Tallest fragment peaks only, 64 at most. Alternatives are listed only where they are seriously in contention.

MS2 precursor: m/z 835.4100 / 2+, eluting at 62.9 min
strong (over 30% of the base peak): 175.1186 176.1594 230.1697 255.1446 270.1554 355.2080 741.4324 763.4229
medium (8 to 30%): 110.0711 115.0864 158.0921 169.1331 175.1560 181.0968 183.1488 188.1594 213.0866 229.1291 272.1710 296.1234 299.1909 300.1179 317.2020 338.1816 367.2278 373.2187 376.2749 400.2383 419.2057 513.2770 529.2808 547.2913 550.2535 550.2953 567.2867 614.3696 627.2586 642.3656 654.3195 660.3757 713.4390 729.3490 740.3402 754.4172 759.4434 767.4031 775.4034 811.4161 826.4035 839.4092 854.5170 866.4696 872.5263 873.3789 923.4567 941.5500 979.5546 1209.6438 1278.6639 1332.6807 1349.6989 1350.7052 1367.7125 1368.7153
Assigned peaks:
- y1, 175.1186
- y2, 272.1710
- y3, 419.2057
- b1, 317.2020
- b3, 627.2586
- b4, 740.3402
- b5, 839.4092
- y1-NH3, 158.0921
- y2-NH3, 255.1446
- y3-CH4SO, 355.2080
- y5-CH4SO, 567.2867
- y6-CH4SO, 654.3195
- y7-CH4SO, 767.4031
- y8-CH4SO, 866.4696
- y9-CH4SO, 979.5546
- y9-H2O++, 513.2770
- b2-H3PO4, 400.2383
- b3-H3PO4, 529.2808
- b4-H3PO4, 642.3656
- b5-H3PO4, 741.4324
- b6-H3PO4, 854.5170
- b7-H3PO4, 941.5500
- a5, 811.4161
- precursor-H2O++, 826.4035
- internal-SPD, 300.1179
- intact tag, 230.1697
Sequence: [+229.1629]-ST[+79.9663]ELVLSPDM[+15.9949]PR
ID confidence: 0.80
Next best: [+229.1629]-S[+79.9663]TELVLSPDM[+15.9949]PR [0.10]
From protein: RB1-inducible coiled-coil protein 1 (RB1CC1, Q8TDY2)
Observed mass: 1668.805 Da

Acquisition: Source organism: Homo sapiens. The sample: strain: KKU-100; material: biliary tract cancer cells; extract: IMAC phosphopeptide enrichment. Proteins were subjected to digestion with trypsin. Acquired on Q Exactive.